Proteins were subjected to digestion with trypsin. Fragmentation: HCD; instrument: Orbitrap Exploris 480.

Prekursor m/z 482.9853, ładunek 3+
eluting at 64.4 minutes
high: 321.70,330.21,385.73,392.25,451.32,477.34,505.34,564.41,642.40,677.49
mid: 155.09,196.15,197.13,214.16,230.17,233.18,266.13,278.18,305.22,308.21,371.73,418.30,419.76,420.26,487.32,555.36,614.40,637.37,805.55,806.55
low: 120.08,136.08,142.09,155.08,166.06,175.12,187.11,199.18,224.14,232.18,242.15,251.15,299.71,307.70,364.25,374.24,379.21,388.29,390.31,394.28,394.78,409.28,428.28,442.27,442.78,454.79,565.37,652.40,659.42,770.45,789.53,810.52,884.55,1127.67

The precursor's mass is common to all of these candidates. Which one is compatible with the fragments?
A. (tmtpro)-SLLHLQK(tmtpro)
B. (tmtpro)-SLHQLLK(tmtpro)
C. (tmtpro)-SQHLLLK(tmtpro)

B
The counts of b and y ions that match are 3 for A, 11 for B and 7 for C.

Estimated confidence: very strong, 99%
Peak labels: 214.16 = internal-QL-CO, 242.15 = internal-QL, 251.15 = internal-LH, 266.13 = internal-HQ, 305.22 = intact tag, 321.70 = b3²⁺, 364.25 = a1, 379.21 = internal-LHQ, 385.73 = b4²⁺, 392.25 = b1, 442.27 = b5²⁺, 451.32 = y1, 477.34 = a2, 487.32 = b2-H2O, 505.34 = b2, 564.41 = y2, 614.40 = a3, 642.40 = b3, 677.49 = y3, 770.45 = b4, 805.55 = y4